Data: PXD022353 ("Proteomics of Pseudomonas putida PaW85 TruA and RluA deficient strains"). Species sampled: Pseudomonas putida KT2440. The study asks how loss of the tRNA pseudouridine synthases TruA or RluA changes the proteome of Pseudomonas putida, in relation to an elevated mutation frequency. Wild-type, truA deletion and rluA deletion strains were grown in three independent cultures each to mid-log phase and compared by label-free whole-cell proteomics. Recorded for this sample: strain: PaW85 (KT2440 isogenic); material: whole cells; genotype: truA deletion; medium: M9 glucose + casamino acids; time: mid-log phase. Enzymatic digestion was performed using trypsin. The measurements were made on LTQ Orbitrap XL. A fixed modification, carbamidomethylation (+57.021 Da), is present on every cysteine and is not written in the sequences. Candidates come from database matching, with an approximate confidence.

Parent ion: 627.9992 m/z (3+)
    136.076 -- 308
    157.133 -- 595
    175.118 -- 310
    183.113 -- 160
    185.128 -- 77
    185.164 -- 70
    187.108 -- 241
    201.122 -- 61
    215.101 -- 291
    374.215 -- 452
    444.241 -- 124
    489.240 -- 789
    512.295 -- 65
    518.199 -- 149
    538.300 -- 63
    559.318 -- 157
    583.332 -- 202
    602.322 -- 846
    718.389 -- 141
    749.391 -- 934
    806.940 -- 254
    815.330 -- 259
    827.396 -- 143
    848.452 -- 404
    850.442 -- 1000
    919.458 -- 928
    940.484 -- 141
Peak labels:
- y1, 175.12
- y3, 374.22
- y4, 489.24
- y5, 602.32
- y6, 749.39
- y7, 850.44
- b6, 718.39
- b8, 919.46
- Imm-Y, 136.08
Best candidate: YRIGIDSNLTFLDAQR
Chance of being right: 99%
Mods: none | Molecular formula: C83H132N24O26 | Monoisotopic mass: 1880.9745 Da | Source protein: Probable efflux pump outer membrane protein TtgC (ttgC, Q88N32) | Species: Pseudomonas putida | Precursor neutral mass: 1880.976 Da | Order not shown by the fragments: Y1-D6, S7-N8, A14-Q15